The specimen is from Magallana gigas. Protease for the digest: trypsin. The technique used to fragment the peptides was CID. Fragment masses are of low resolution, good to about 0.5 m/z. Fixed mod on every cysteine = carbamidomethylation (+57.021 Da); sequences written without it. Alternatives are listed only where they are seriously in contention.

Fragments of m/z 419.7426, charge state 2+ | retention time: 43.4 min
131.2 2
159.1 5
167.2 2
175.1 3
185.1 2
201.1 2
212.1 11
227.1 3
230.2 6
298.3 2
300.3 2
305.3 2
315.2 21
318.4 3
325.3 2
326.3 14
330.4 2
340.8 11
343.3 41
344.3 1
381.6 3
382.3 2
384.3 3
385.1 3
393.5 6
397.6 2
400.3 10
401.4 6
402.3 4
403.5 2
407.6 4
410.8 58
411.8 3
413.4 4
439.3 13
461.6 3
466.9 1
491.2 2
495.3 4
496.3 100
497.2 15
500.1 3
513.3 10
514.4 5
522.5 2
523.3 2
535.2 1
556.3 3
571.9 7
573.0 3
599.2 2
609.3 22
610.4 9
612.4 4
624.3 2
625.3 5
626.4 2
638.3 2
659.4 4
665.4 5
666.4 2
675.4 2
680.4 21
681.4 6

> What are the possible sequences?
ASAIGIVAH - very strong

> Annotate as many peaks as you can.
y5 at 496.3 | precursor-H2O^2+ at 410.8 | b4 at 343.3 | y6 at 609.3 | y7 at 680.4 | a4 at 315.2 | y5 isotope at 497.2 | y3 at 326.3 | y4 at 439.3 | y7^2+ at 340.8 | b3-H2O at 212.1 | b6 at 513.3 | b5 at 400.3 | y6 isotope at 610.4 | b3 at 230.2 | y7 isotope at 681.4 | b8-H2O at 665.4 | b2 at 159.1 | b6 isotope at 514.4 | b7 at 612.4 | b6-H2O at 495.3 | y2 at 227.1 | y8^2+ at 384.3 | y6^2+ at 305.3 | b8-H2O isotope at 666.4

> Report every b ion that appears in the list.
b2, b3, b4, b5, b6 and b7.